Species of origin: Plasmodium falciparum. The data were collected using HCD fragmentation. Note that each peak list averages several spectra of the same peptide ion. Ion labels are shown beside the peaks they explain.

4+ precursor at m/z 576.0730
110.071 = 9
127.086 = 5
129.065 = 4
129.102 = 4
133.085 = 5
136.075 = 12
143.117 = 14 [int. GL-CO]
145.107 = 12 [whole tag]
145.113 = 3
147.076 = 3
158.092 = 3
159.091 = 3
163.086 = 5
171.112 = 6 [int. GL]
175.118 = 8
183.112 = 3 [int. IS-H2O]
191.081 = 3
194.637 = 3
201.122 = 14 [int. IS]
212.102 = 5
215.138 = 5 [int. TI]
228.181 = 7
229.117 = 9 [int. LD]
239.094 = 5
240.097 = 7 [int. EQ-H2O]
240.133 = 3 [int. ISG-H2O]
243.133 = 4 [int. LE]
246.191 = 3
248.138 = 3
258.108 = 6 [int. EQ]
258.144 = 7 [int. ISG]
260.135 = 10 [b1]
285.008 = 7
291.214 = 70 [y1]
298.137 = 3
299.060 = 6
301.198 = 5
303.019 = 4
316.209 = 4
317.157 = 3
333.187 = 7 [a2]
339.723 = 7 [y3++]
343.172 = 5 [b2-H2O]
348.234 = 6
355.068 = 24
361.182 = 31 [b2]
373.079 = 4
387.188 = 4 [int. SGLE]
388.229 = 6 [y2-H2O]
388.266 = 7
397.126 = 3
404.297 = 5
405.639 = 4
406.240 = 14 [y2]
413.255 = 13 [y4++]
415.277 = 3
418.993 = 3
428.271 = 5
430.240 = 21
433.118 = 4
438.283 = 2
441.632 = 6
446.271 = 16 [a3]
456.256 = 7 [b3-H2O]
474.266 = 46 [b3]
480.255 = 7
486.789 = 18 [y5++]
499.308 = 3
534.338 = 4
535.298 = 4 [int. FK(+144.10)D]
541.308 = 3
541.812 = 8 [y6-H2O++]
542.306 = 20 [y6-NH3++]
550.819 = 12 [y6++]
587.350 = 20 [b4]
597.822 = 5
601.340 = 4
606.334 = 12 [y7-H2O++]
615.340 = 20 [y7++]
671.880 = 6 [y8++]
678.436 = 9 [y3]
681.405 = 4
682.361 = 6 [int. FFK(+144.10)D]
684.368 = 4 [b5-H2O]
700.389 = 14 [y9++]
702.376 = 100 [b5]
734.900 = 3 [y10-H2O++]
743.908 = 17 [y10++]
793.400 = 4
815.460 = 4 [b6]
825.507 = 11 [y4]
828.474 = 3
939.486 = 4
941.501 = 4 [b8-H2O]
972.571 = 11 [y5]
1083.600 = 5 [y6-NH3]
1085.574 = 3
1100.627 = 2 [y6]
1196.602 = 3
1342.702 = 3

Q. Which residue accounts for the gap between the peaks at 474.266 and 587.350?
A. The two peaks differ by 113.084; this matches leucine or isoleucine (L/I), residue mass 113.084.

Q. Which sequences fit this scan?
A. (+144.10)-DTILDISGLEQFFK(+144.10)DK(+144.10)
Certainty: 0.99

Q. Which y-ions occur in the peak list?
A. y1, y2, y3, y4, y5, y6, y7, y8, y9 and y10.